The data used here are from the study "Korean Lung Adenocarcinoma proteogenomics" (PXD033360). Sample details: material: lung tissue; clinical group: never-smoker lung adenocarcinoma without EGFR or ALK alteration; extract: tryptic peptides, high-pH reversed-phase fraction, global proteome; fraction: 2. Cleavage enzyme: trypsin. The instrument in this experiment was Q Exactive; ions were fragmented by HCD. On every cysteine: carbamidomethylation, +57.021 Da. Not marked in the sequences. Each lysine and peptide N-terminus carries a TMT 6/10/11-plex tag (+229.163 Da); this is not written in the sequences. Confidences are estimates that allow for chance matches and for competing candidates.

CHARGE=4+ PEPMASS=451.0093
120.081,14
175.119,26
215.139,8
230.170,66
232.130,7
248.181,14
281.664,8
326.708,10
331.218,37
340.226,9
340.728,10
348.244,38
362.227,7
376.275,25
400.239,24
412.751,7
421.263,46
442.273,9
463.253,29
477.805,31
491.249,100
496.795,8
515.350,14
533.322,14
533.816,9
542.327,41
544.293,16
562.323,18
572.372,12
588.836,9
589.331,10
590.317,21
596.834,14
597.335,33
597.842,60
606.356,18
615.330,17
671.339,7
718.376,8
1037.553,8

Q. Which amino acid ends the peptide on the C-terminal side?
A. Residue: lysine (K).

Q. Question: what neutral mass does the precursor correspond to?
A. The neutral mass is 1800.008 Da, from (m/z − 1.00728) × 4.

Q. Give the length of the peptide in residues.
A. 11 residues in total.

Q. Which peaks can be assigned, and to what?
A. {"376.275": "y1 +K", "421.263": "y5^2", "477.805": "y6^2 +I", "542.327": "y7^2 +E", "606.356": "y8^2 +Q", "331.218": "b1 +T", "491.249": "b2 +C", "590.317": "b3 +V", "718.376": "b4 +Q", "515.350": "y2-NH3", "326.708": "y3-NH3^2", "362.227": "y4-NH3^2", "412.751": "y5-NH3^2", "533.322": "y7-H2O^2", "533.816": "y7-NH3^2", "597.842": "y8-NH3^2", "463.253": "a2", "562.323": "a3", "215.139": "internal IT", "230.170": "whole tag"}

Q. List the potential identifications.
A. TCVQEITAHRK [99%]

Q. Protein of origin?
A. Striatin-3 (STRN3, Q13033), residues 756 to 766; number of other genes with the same peptide: 1.

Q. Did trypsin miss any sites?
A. Yes; the enzyme missed 1, after R10.